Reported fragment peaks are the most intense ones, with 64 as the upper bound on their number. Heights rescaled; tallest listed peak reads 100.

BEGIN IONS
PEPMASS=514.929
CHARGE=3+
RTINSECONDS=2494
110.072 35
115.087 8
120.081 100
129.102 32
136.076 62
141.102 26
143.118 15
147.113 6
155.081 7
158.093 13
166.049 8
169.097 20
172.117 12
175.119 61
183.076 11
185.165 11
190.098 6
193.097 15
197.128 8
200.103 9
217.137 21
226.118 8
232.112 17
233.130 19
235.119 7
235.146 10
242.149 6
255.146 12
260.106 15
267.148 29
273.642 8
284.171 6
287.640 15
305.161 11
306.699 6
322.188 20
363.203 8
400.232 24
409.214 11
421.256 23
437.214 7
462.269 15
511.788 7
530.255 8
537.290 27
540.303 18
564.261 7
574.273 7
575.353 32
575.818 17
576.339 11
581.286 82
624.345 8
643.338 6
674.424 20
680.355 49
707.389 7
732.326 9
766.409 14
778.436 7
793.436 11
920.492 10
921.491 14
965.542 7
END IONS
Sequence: GYKQDGTLVC(cam)VFR
Match probability: 0.99
Alternatives: none
Molecular formula: C68H107N19O20S
Share of listed intensity explained: 43%
Backbone bonds with an ion: 6 of 12
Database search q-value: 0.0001
Protein match: MaoC family dehydratase (OGH68_31130, A0ABY6IHU3)
Location: 129-141
Species: Streptomyces peucetius
Peaks accounted for: {"y1": 175.119, "y2": 322.188, "y3": 421.256, "y4": 581.286, "y5": 680.355, "y6": 793.436, "y1-NH3": 158.093, "y2-NH3": 305.161, "y4-NH3": 564.261, "b7-H2O": 732.326, "a2": 193.097, "VC(cam)-CO internal": 232.112, "VC(cam) internal": 260.106, "imm(F)": 120.081, "imm(Y)": 136.076}

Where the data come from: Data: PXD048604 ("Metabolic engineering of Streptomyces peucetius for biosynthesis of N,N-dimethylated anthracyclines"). Organism of origin: Streptomyces peucetius subsp. caesius. Proteolysis was carried out with trypsin. Fragment spectra were generated by HCD and measured on Q Exactive HF.